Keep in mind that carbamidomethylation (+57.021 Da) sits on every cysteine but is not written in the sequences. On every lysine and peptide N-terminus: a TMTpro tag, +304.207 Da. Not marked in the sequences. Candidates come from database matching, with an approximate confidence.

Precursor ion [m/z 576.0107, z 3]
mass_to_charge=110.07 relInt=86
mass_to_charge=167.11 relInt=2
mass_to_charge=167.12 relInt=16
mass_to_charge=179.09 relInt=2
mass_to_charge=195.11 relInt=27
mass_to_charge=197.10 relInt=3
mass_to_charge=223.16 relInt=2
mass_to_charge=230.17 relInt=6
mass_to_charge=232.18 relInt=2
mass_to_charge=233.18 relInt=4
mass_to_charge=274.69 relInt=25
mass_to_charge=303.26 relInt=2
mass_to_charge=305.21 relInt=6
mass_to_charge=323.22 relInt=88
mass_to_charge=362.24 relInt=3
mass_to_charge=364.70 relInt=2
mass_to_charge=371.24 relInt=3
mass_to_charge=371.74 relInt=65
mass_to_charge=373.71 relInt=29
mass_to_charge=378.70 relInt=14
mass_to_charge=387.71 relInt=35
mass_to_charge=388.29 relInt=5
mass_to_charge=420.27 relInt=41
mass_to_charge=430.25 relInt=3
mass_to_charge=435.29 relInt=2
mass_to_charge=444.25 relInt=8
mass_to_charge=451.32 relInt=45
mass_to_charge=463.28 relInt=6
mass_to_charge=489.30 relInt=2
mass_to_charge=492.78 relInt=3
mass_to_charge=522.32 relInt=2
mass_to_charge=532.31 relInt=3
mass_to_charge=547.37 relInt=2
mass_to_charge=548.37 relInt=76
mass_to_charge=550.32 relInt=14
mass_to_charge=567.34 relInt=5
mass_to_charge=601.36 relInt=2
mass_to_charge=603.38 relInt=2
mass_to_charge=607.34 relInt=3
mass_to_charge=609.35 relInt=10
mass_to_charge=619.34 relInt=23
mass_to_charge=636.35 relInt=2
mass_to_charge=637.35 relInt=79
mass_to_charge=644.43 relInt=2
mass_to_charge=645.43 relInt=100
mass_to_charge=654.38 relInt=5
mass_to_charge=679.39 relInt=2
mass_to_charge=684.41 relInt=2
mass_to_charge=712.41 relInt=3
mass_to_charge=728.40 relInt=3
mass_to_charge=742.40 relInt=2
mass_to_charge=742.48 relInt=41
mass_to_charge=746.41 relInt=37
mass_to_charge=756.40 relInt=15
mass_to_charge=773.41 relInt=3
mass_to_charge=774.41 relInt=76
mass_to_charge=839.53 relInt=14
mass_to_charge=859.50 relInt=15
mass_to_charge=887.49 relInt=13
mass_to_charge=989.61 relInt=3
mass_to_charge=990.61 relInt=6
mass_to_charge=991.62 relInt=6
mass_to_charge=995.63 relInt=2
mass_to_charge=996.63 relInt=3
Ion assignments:
y1	451.32
y2	548.37
y2++	274.69
y3	645.43
y3++	323.22
y4	742.48
y4++	371.74
y5	839.53
y5++	420.27
b1	362.24
b2	463.28
b3	550.32
b4	637.35
b5	774.41
b5++	387.71
b6	887.49
b6++	444.25
b7++	492.78
b3-H2O	532.31
b4-H2O	619.34
b5-H2O	756.40
b5-H2O++	378.70
a2	435.29
a3	522.32
a4	609.35
a5	746.41
a6	859.50
int PP-CO	167.12
int PP	195.11
imm H	110.07
cleaved tag	305.21
Hits:
1) GTSSHLPPPPK (prob. 0.99)
PTMs: only the fixed ones
Molecular formula: C66[13C]14H130N16[15N]4O21
Calculated monoisotopic mass: 1725.0070 Da
Precursor mass error: +1.9 ppm
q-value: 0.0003
Source protein: Protein PRRC2C (PRRC2C, Q9Y520)
Position in protein: 401-411
Precursor neutral mass: 1725.010 Da
Residues whose order the peaks leave open: none

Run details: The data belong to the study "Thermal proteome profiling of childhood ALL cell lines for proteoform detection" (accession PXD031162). The sample derives from Homo sapiens. Recorded for this sample: material: cells; health: childhood B cell precursor acute lymphoblastic leukemia; extract: soluble protein after heat treatment; fraction: 57. Proteins were cut into peptides with trypsin. The spectra come from Q Exactive HF, and fragmentation was by HCD.